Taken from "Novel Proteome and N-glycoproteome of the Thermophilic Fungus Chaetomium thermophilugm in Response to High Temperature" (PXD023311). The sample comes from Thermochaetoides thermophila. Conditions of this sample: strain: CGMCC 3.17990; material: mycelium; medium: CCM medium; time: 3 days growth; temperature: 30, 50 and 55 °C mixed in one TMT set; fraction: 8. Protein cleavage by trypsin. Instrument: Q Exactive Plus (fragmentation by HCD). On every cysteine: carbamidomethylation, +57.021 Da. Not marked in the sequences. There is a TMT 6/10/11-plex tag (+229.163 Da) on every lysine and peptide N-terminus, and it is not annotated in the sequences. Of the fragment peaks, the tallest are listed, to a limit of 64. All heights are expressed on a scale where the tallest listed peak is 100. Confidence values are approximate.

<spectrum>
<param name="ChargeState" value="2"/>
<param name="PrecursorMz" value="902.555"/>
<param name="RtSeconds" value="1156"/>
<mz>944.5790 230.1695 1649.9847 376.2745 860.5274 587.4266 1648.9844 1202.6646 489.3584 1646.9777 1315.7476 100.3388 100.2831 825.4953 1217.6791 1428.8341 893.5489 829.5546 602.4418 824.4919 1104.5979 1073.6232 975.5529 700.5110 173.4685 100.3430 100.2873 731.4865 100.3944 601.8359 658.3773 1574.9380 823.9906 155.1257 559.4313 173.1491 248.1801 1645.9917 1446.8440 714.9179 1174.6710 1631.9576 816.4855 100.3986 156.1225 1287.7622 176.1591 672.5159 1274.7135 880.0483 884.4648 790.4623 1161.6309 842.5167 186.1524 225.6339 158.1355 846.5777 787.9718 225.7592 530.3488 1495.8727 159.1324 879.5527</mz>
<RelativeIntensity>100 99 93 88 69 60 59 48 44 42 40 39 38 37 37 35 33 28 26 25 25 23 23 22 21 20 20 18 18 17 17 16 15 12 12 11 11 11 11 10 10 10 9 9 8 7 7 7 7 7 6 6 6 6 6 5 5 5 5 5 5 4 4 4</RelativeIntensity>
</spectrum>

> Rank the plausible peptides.
1. KIEDEEILK - confident

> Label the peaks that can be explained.
y1+	376.27
y2+	489.36
y3+	602.44
y4+	731.49
y5+	860.53
y6+	975.55
y7+	1104.60
y8+	1217.68
b1+	587.43
b2+	700.51
b3+	829.55
b4+	944.58
b5+	1073.62
b6+	1202.66
b6++	601.84
b7+	1315.75
b7++	658.38
b8+	1428.83
b8++	714.92
y5-H2O+	842.52
a1+	559.43
a2+	672.52
a6+	1174.67
parent-H2O++	893.55
tag ion	230.17

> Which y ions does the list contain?
y1, y2, y3, y4, y5, y6, y7 and y8.

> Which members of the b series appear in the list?
b1, b2, b3, b4, b5, b6, b7 and b8.

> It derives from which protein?
Putative curved DNA-binding protein (CTHT_0023380, G0S4S7, Chaetomium thermophilum), residues 367 to 375.